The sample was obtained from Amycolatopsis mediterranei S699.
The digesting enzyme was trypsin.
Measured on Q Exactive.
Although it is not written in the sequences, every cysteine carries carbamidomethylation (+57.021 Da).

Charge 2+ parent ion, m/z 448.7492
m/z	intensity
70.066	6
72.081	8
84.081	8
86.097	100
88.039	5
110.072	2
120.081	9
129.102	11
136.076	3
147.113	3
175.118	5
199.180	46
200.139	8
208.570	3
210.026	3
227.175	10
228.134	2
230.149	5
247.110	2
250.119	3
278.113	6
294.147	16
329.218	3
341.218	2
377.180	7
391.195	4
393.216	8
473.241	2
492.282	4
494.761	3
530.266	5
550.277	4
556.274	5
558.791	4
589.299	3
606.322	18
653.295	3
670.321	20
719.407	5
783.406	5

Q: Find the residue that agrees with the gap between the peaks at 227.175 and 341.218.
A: That is a gap of 114.043, so it matches asparagine (N) (residue mass 114.043).

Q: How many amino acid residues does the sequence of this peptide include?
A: It has 7 residues.

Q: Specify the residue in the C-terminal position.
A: Residue: lysine (K).

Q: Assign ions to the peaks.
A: 147.11 (y1+ +K); 294.15 (y2+ +M[+15.9949]); 393.22 (y3+ +V); 556.27 (y4+ +Y); 670.32 (y5+ +N); 783.41 (y6+ +L); 227.18 (b2+ +LL); 341.22 (b3+ +N); 129.10 (y1-H2O+); 230.15 (y2-CH4SO+); 329.22 (y3-CH4SO+); 492.28 (y4-CH4SO+); 606.32 (y5-CH4SO+); 653.30 (y5-NH3+); 719.41 (y6-CH4SO+); 199.18 (a2+); 200.14 (internal LN-CO); 228.13 (internal LN); 247.11 (internal VM[+15.9949]); 250.12 (internal NY-CO); 278.11 (internal NY); 377.18 (internal NYV); 391.20 (internal LNY); 72.08 (Imm-V); 84.08 (Imm-K-NH3); 86.10 (Imm-L/I); 136.08 (Imm-Y)

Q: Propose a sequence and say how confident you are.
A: LLNYVM[+15.9949]K (0.99)